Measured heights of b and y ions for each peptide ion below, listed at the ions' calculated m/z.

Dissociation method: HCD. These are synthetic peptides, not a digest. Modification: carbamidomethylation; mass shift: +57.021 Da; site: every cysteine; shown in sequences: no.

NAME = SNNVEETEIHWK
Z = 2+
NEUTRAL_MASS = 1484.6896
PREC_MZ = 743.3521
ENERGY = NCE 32
|peak|mz|I|annotation|
|:---|:---|:---|:---|
|1|147.113|210|y(1)|
|2|202.082|1000|b(2)|
|3|316.125|580|b(3)|
|4|333.192|300|y(2)|
|5|415.194|200|b(4)|
|6|470.251|460|y(3)|
|7|583.335|180|y(4)|
|8|712.378|130|y(5)|
|9|813.425|370|y(6)|
|10|942.468|260|y(7)|
|11|1071.510|730|y(8)|
|12|1170.579|230|y(9)|
|13|1284.622|80|y(10)|
$$$$

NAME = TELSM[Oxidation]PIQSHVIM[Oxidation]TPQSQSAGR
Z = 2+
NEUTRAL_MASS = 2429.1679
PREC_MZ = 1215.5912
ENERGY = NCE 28
|peak|mz|I|annotation|
|:---|:---|:---|:---|
|1|390.210|133|y(4)|
|2|605.300|67|y(6)|
|3|830.411|667|y(8)|
|4|926.970|1000|y(17)²⁺|
|5|931.459|400|y(9)|
|6|1000.488|200|y(18)²⁺|
|7|1044.004|200|y(19)²⁺|
|8|1078.495|467|y(10)|
|9|1100.546|267|y(20)²⁺|
|10|1140.535|200|b(10)|
|11|1191.579|533|y(11)|
|12|1239.604|267|b(11)|
|13|1290.647|267|y(12)|
|14|1352.688|200|b(12)|
|15|1427.706|200|y(13)|
|16|1514.738|267|y(14)|
|17|1642.797|200|y(15)|
|18|1852.933|133|y(17)|
$$$$

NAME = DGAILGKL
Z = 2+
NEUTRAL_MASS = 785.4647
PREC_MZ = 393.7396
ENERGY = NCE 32
|peak|mz|I|annotation|
|:---|:---|:---|:---|
|1|132.102|160|y(1)|
|2|173.056|1000|b(2)|
|3|244.093|770|b(3)|
|4|260.197|470|y(2)|
|5|272.197|30|y(5)²⁺|
|6|317.218|870|y(3)|
|7|357.177|90|b(4)|
|8|430.302|860|y(4)|
|9|543.386|250|y(5)|
|10|614.424|90|y(6)|
|11|671.445|120|y(7)|
$$$$

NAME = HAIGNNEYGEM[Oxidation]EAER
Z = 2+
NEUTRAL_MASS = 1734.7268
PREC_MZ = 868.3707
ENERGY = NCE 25
|peak|mz|I|annotation|
|:---|:---|:---|:---|
|1|209.103|1000|b(2)|
|2|322.187|333|b(3)|
|3|1000.404|167|y(8)|
|4|1414.554|333|y(12)|
|5|1527.638|500|y(13)|
$$$$

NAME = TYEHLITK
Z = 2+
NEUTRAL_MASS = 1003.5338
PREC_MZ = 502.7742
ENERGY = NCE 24
|peak|mz|I|annotation|
|:---|:---|:---|:---|
|1|147.113|298|y(1)|
|2|248.160|228|y(2)|
|3|265.118|333|b(2)|
|4|361.245|105|y(3)|
|5|370.719|105|y(6)²⁺|
|6|394.161|70|b(3)|
|7|452.250|298|y(7)²⁺|
|8|531.220|53|b(4)|
|9|611.388|281|y(5)|
|10|644.304|158|b(5)|
|11|740.430|1000|y(6)|
|12|757.388|193|b(6)|
|13|858.436|105|b(7)|
|14|903.493|88|y(7)|
$$$$

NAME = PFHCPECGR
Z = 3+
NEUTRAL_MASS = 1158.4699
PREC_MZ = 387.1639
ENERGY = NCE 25
|peak|mz|I|annotation|
|:---|:---|:---|:---|
|1|175.119|450|y(1)|
|2|191.597|50|b(3)²⁺|
|3|196.589|20|y(3)²⁺|
|4|232.140|180|y(2)|
|5|271.613|230|b(4)²⁺|
|6|309.637|630|y(5)²⁺|
|7|382.187|400|b(3)|
|8|384.660|200|b(6)²⁺|
|9|389.652|220|y(6)²⁺|
|10|392.171|940|y(3)|
|11|458.182|210|y(7)²⁺|
|12|521.214|370|y(4)|
|13|531.716|450|y(8)²⁺|
|14|542.218|280|b(4)|
|15|618.266|1000|y(5)|
|16|768.313|20|b(6)|
|17|778.297|380|y(6)|
$$$$

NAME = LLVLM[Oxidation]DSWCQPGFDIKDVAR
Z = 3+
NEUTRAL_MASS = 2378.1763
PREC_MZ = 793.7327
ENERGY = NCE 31
|peak|mz|I|annotation|
|:---|:---|:---|:---|
|1|175.119|80|y(1)|
|2|227.175|840|b(2)|
|3|246.156|50|y(2)|
|4|326.244|330|b(3)|
|5|345.224|180|y(3)|
|6|351.219|50|y(6)²⁺|
|7|439.328|40|b(4)|
|8|460.251|120|y(4)|
|9|482.267|40|y(8)²⁺|
|10|510.777|40|y(9)²⁺|
|11|559.304|490|y(10)²⁺|
|12|586.363|20|b(5)|
|13|588.346|120|y(5)|
|14|623.333|40|y(11)²⁺|
|15|701.430|200|y(6)|
|16|703.348|130|y(12)²⁺|
|17|788.422|40|b(7)|
|18|796.388|120|y(13)²⁺|
|19|816.457|140|y(7)|
|20|839.904|190|y(14)²⁺|
|21|897.417|260|y(15)²⁺|
|22|963.526|50|y(8)|
|23|970.935|280|y(16)²⁺|
|24|974.502|20|b(8)|
|25|1020.547|140|y(9)|
|26|1027.477|190|y(17)²⁺|
|27|1077.011|110|y(18)²⁺|
|28|1117.600|1000|y(10)|
|29|1245.659|80|y(11)|
|30|1405.689|90|y(12)|
$$$$

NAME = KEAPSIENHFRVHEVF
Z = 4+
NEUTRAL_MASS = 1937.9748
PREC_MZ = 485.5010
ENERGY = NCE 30
|peak|mz|I|annotation|
|:---|:---|:---|:---|
|1|166.086|900|y(1)|
|2|257.137|20|b(5)²⁺|
|3|258.145|40|b(2)|
|4|265.155|90|y(2)|
|5|329.182|240|b(3)|
|6|426.235|50|b(4)|
|7|437.226|70|b(11)³⁺|
|8|467.251|20|y(7)²⁺|
|9|476.246|30|y(11)³⁺|
|10|503.751|30|b(9)²⁺|
|11|513.267|440|b(5)|
|12|515.936|230|b(13)³⁺|
|13|531.256|30|y(4)|
|14|535.780|80|y(8)²⁺|
|15|537.607|70|y(13)³⁺|
|16|558.950|1000|b(14)³⁺|
|17|561.286|60|y(14)³⁺|
|18|591.973|240|b(15)³⁺|
|19|592.802|140|y(9)²⁺|
|20|626.351|90|b(6)|
|21|630.325|10|y(5)|
|22|655.336|20|b(11)²⁺|
|23|657.323|340|y(10)²⁺|
|24|704.870|40|b(12)²⁺|
|25|713.865|100|y(11)²⁺|
|26|755.393|30|b(7)|
|27|757.381|70|y(12)²⁺|
|28|773.400|60|b(13)²⁺|
|29|786.426|20|y(6)|
|30|805.907|30|y(13)²⁺|
|31|837.921|100|b(14)²⁺|
|32|841.426|10|y(14)²⁺|
|33|869.436|20|b(8)|
|34|933.494|30|y(7)|
$$$$

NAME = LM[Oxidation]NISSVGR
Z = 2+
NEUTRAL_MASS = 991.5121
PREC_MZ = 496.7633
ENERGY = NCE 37
|peak|mz|I|annotation|
|:---|:---|:---|:---|
|1|175.119|100|y(1)|
|2|232.140|80|y(2)|
|3|261.127|300|b(2)|
|4|331.209|50|y(3)|
|5|375.170|220|b(3)|
|6|418.241|180|y(4)|
|7|488.254|50|b(4)|
|8|505.273|870|y(5)|
|9|618.357|290|y(6)|
|10|732.400|1000|y(7)|
|11|879.435|50|y(8)|
$$$$